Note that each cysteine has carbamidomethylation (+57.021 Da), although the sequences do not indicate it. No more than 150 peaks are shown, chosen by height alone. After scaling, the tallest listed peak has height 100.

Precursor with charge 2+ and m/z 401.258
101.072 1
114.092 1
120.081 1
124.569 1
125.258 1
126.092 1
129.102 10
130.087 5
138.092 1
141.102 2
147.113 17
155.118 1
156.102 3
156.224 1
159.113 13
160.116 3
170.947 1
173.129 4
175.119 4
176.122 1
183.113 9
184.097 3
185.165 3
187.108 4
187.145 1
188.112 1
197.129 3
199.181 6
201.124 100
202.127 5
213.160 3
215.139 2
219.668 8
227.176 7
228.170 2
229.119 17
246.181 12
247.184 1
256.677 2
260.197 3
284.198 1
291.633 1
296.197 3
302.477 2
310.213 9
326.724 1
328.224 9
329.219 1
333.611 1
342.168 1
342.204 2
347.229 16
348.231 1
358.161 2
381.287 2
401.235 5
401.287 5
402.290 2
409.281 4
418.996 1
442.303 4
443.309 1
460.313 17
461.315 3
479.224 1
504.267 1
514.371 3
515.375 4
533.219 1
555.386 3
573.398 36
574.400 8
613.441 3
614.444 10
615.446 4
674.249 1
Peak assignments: 129.102 = y1-H2O+, 130.087 = y1-NH3+, 147.113 = y1+, 187.145 = internal LT-CO, 197.129 = internal LT-H2O, 199.181 = internal LL-CO, 201.124 = a2+, 202.127 = a2+ isotope, 215.139 = internal LT, 227.176 = internal LL, 228.170 = y2-H2O+, 229.119 = b2+, 246.181 = y2+, 247.184 = y2+ isotope, 310.213 = internal LLT-H2O, 328.224 = internal LLT, 329.219 = y3-H2O+, 342.204 = b3+, 347.229 = y3+, 348.231 = y3+ isotope, 442.303 = y4-H2O+, 443.309 = y4-H2O+ isotope, 460.313 = y4+, 461.315 = y4+ isotope, 555.386 = y5-H2O+, 573.398 = y5+, 574.400 = y5+ isotope
ID: DLLLTVK
Reliability: 85%
Backbone bonds with an ion: 5 of 6
Neutral mass: 800.501 Da
Stretches of unproven order: D1-L2

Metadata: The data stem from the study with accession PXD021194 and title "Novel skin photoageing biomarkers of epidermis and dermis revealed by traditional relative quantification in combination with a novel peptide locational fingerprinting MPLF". Origin (species): Homo sapiens. The proteins underwent trypsin digestion. Acquisition instrument: Q Exactive.